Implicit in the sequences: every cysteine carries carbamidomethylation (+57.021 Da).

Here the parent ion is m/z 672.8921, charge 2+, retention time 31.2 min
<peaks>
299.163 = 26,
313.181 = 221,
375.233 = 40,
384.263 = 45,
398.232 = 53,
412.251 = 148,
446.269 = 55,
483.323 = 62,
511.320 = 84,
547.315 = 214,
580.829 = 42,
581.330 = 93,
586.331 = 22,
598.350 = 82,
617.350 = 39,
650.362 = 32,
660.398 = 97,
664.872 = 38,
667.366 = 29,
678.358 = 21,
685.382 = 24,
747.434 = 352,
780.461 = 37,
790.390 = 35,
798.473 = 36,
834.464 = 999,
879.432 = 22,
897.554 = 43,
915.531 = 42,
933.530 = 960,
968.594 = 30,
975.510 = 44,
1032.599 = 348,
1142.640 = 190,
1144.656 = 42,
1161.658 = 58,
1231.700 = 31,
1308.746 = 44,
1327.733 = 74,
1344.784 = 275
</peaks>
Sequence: IAQVVSSITASLR
Posterior probability: 99%
PTMs: none
Monoisotopic mass: 1343.7773 Da
Neutral mass: 1343.770 Da
Specificity: one end was not made by the enzyme
Annotation: 313.181 b3, 375.233 y3, 412.251 b4, 446.269 y4, 483.323 a5, 511.320 b5, 547.315 y5, 580.829 y11 2+, 581.330 b6-NH3, 598.350 b6, 660.398 y6, 667.366 b7-H2O, 685.382 b7, 747.434 y7, 780.461 b8-H2O, 798.473 b8, 834.464 y8, 915.531 y9-H2O, 933.530 y9, 1032.599 y10, 1142.640 y11-H2O, 1231.700 y12

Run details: The sample comes from Periconia digitata. Sample conditions: strain: Y3 (CNCM I-4278); material: mycelium. Proteins were subjected to digestion with trypsin. The instrument in this experiment was timsTOF Pro.